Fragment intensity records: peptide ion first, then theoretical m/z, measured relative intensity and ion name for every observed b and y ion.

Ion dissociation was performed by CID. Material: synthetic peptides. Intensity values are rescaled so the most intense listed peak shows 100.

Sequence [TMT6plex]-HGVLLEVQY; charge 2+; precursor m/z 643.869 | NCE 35
* 310.140: 7 <y2>
* 318.705: 4 <b4^2>
* 367.229: 1 <b1>
* 375.247: 3 <b5^2>
* 409.208: 3 <y3>
* 439.768: 42 <b6^2>
* 489.303: 30 <b7^2>
* 523.319: 6 <b3>
* 538.251: 3 <y4>
* 553.332: 100 <b8^2>
* 636.403: 6 <b4>
* 749.487: 12 <b5>
* 764.419: 2 <y6>
* 878.530: 18 <b6>
* 920.509: 2 <y8>
* 977.598: 33 <b7>
* 1105.657: 1 <b8>

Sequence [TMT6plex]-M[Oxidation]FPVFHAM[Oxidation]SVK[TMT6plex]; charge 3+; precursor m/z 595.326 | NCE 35
* 238.176: 1 <y2^2>
* 281.692: 1 <y3^2>
* 355.209: 2 <y4^2>
* 376.276: 64 <y1>
* 377.206: 17 <b1>
* 390.728: 6 <y5^2>
* 459.257: 46 <y6^2>
* 475.344: 34 <y2>
* 502.765: 100 <b6^2>
* 524.274: 19 <b2>
* 532.792: 13 <y7^2>
* 538.283: 50 <b7^2>
* 562.376: 78 <y3>
* 582.326: 21 <y8^2>
* 611.801: 20 <b8^2>
* 621.327: 3 <b3>
* 630.852: 6 <y9^2>
* 655.317: 20 <b9^2>
* 704.851: 39 <b10^2>
* 709.412: 57 <y4>
* 720.395: 26 <b4>
* 780.449: 51 <y5>
* 867.464: 48 <b5>
* 917.508: 6 <y6>
* 1004.523: 11 <b6>

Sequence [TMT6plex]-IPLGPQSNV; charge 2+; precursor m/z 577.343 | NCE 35
* 232.129: 2 <y2>
* 319.161: 3 <y3>
* 343.254: 95 <b1>
* 544.273: 7 <y5>
* 553.391: 26 <b3>
* 601.294: 17 <y6>
* 610.413: 11 <b4>
* 811.431: 100 <y8>
* 835.524: 10 <b6>
* 922.556: 7 <b7>

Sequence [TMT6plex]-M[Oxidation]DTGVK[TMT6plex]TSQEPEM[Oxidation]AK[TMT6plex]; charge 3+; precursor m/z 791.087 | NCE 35
* 376.276: 12 <y1>
* 377.206: 4 <b1>
* 410.725: 12 <y5^2>
* 447.313: 12 <y2>
* 492.233: 29 <b2>
* 553.818: 12 <b6^2>
* 593.280: 4 <b3>
* 594.348: 14 <y3>
* 604.341: 12 <b7^2>
* 633.316: 2 <y9^2>
* 647.857: 14 <b8^2>
* 650.302: 4 <b4>
* 711.887: 39 <b9^2>
* 723.391: 4 <y4>
* 776.408: 100 <b10^2>
* 811.945: 10 <y10^2>
* 820.444: 84 <y5>
* 824.934: 4 <b11^2>
* 861.479: 4 <y11^2>
* 889.456: 45 <b12^2>
* 940.514: 100 <y13^2>
* 949.486: 10 <y6>
* 962.973: 8 <b13^2>
* 998.027: 14 <y14^2>
* 998.492: 27 <b14^2>
* 1077.545: 24 <y7>
* 1164.577: 10 <y8>
* 1265.625: 6 <y9>
* 1422.766: 2 <b9>
* 1551.809: 6 <b10>

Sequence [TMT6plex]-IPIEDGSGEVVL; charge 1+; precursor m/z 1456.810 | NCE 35
* 553.391: 4 <b3>
* 682.434: 9 <b4>
* 775.383: 1 <y8>
* 797.461: 56 <b5>
* 854.482: 4 <b6>
* 941.514: 8 <b7>
* 998.536: 6 <b8>
* 1114.563: 28 <y11>
* 1127.578: 52 <b9>
* 1226.647: 77 <b10>
* 1325.715: 100 <b11>

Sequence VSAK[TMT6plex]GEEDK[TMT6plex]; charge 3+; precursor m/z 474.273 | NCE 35
* 187.108: 11 <b2>
* 246.155: 2 <y2^2>
* 258.145: 2 <b3>
* 308.205: 15 <b4^2>
* 310.676: 4 <y3^2>
* 336.716: 4 <b5^2>
* 375.198: 4 <y4^2>
* 376.276: 37 <y1>
* 401.237: 22 <b6^2>
* 403.708: 6 <y5^2>
* 465.758: 22 <b7^2>
* 491.303: 64 <y2>
* 523.272: 8 <b8^2>
* 582.337: 58 <y6^2>
* 615.403: 17 <b4>
* 617.856: 53 <y7^2>
* 620.345: 100 <y3>
* 661.372: 13 <y8^2>
* 672.424: 6 <b5>
* 749.388: 8 <y4>
* 801.467: 3 <b6>
* 806.409: 19 <y5>

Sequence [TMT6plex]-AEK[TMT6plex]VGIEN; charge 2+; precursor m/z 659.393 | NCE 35
* 262.103: 1 <y2>
* 301.207: 10 <b1>
* 430.250: 32 <b2>
* 432.209: 2 <y4>
* 443.792: 24 <b4^2>
* 444.771: 8 <y6^2>
* 472.302: 26 <b5^2>
* 509.293: 4 <y7^2>
* 528.845: 43 <b6^2>
* 531.277: 8 <y5>
* 593.366: 100 <b7^2>
* 787.508: 14 <b3>
* 886.576: 5 <b4>
* 888.535: 13 <y6>
* 943.598: 3 <b5>
* 1017.578: 7 <y7>
* 1056.682: 4 <b6>
* 1185.724: 1 <b7>

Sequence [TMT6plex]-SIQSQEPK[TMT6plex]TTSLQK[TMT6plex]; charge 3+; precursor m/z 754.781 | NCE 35
* 317.202: 10 <b1>
* 376.276: 13 <y1>
* 403.253: 1 <y5^2>
* 430.286: 12 <b2>
* 504.334: 13 <y2>
* 558.345: 18 <b3>
* 617.418: 10 <y3>
* 632.405: 3 <y7^2>
* 645.377: 8 <b4>
* 678.898: 28 <b8^2>
* 680.932: 100 <y8^2>
* 704.450: 18 <y4>
* 729.422: 13 <b9^2>
* 773.435: 13 <b5>
* 779.946: 10 <b10^2>
* 805.498: 14 <y5>
* 809.482: 10 <y10^2>
* 823.462: 10 <b11^2>
* 852.998: 28 <y11^2>
* 880.004: 12 <b12^2>
* 902.478: 62 <b6>
* 906.546: 14 <y6>
* 917.028: 23 <y12^2>
* 944.033: 19 <b13^2>
* 973.570: 22 <y13^2>
* 999.531: 1 <b7>
* 1360.856: 6 <y8>
* 1489.899: 1 <y9>

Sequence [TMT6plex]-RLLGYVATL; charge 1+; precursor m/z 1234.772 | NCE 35
* 386.271: 8 <b1>
* 499.355: 5 <b2>
* 612.439: 6 <b3>
* 669.461: 7 <b4>
* 832.524: 13 <b5>
* 849.508: 2 <y8>
* 931.593: 17 <b6>
* 1002.630: 20 <b7>
* 1103.677: 100 <b8>